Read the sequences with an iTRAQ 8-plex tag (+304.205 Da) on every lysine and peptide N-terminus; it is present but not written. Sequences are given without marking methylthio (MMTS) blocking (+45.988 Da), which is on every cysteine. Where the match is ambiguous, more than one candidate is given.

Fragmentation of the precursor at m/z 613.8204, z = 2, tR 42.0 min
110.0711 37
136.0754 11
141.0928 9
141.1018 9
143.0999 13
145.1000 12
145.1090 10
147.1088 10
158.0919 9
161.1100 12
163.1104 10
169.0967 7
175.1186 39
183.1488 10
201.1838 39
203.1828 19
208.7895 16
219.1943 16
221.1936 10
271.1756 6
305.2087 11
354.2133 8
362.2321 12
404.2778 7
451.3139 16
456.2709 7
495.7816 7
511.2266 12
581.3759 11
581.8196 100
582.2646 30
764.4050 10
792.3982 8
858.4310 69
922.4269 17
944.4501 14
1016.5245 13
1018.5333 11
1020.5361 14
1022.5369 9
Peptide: GCAPIM[+15.9949]LR
Assignment confidence: almost certain
Other contenders: none close
Modifications: oxidation on M6
Theoretical neutral mass: 1225.6288 Da
Precursor mass error: -2.1 ppm
Matched intensity: 36%
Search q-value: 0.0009
Observed mass: 1225.626 Da
Residues the ladder does not order: P4-I5, M6-L7
What each peak is:
110.0711 37 ?
136.0754 11 ?
141.0928 9 ?
141.1018 9 ?
143.0999 13 ?
145.1000 12 ?
145.1090 10 ?
147.1088 10 ?
158.0919 9 y1-NH3
161.1100 12 ?
163.1104 10 ?
169.0967 7 ?
175.1186 39 y1
183.1488 10 ?
201.1838 39 ?
203.1828 19 ?
208.7895 16 ?
219.1943 16 ?
221.1936 10 ?
271.1756 6 y2-NH3
305.2087 11 whole tag
354.2133 8 ?
362.2321 12 b1
404.2778 7 ?
451.3139 16 ?
456.2709 7 ?
495.7816 7 ?
511.2266 12 b2
581.3759 11 y5-CH4SO
581.8196 100 precursor-CH4SO^2
582.2646 30 b3
764.4050 10 a5
792.3982 8 b5
858.4310 69 ?
922.4269 17 ?
944.4501 14 ?
1016.5245 13 ?
1018.5333 11 ?
1020.5361 14 ?
1022.5369 9 ?

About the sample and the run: Sample from Triticum aestivum. Sample conditions: strain: near-isogenic line pair qDSI.4B.1-8; material: flag leaf; time: 7 days after anthesis; fraction: 8. Digestion enzyme: trypsin. Mass spectrometer used: Q Exactive HF.